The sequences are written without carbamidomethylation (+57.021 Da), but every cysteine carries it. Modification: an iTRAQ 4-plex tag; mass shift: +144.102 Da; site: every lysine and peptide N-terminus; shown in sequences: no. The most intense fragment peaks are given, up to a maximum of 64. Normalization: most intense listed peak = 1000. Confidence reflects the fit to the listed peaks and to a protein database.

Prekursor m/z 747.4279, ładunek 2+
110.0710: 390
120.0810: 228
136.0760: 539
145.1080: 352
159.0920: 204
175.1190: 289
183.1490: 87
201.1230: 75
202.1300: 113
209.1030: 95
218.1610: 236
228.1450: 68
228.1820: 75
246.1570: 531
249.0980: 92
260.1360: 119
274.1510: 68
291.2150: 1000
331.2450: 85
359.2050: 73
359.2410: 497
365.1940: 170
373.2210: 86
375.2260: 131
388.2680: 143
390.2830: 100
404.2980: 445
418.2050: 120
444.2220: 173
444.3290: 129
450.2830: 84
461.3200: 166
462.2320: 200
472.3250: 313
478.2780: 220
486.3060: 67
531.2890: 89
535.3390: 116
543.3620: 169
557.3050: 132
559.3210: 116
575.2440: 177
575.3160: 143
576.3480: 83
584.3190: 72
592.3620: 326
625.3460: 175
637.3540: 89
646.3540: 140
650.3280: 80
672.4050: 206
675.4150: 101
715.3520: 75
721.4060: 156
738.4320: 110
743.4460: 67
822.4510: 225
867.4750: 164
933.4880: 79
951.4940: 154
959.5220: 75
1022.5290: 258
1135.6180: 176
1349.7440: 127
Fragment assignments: 291.2150 y1 | 404.2980 y2 | 535.3390 y3 | 592.3620 y4 | 721.4060 y5 | 822.4510 y6 | 951.4940 y7 | 1022.5290 y8 | 1135.6180 y9 | 246.1570 b1 | 359.2410 b2 | 472.3250 b3 | 543.3620 b4 | 672.4050 b5 | 959.5220 b8 | 933.4880 y7-H2O | 218.1610 a1 | 331.2450 a2 | 444.3290 a3 | 145.1080 tag ion
Candidate: TILAETEGMLK
Confidence: 0.99
PTMs: only the fixed ones | Matched intensity: 47% | Backbone bonds with an ion: 10 of 10 | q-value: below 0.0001 | Taxon: Mus musculus

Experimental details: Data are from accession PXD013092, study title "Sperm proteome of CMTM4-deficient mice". Biological source: Mus musculus. The sample: material: sperm; itraq mix: Cmtm4 knockout and wild type. Peptides were generated by digestion with trypsin. Instrument: Q Exactive.